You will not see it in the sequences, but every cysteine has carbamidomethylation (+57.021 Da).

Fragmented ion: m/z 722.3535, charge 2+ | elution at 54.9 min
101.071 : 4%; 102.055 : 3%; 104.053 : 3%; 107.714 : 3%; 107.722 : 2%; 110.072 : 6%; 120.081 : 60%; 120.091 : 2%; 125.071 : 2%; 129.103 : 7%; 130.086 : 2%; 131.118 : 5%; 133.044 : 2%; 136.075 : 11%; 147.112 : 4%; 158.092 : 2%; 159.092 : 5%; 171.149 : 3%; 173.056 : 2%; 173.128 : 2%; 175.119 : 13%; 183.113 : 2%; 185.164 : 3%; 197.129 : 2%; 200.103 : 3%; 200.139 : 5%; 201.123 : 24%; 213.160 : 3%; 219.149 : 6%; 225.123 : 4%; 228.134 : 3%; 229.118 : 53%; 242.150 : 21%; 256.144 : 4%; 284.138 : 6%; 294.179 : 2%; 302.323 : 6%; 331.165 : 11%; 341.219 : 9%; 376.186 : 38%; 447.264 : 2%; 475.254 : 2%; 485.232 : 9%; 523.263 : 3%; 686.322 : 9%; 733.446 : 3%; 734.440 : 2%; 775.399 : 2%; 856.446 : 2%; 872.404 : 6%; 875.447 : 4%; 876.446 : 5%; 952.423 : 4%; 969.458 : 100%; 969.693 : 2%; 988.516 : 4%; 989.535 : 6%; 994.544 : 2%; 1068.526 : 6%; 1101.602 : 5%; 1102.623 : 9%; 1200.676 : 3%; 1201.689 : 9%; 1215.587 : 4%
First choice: DLFVPWYNSFR (near certain)
PTMs: none | Elemental formula: C71H94N16O17 | Matched intensity: 65% | Cleavages seen: 7 of 10 | Protein: isoleucine--tRNA ligase (QR46_0460, A0A132NZH8) | Taxon: Giardia duodenalis | Stretches of unproven order: D1-L2, N8-F10
Ion assignments: imm F 120.081; imm Y 136.075; y1-NH3 158.092; imm W 159.092; y1 175.119; int(VP) 197.129; a2 201.123; b2 229.118; int(PW-CO) 256.144; int(PW) 284.138; b3 376.186; b4 475.254; y7++ 485.232; y4 523.263; y5 686.322; y6 872.404; y7-NH3 952.423; y7 969.458; y8 1068.526; y9 1215.587

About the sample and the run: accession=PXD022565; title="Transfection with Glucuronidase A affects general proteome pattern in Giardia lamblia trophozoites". Sample origin: Giardia duodenalis assemblage B. Protease for the digest: trypsin. Fragmentation: HCD; instrument: Q Exactive HF.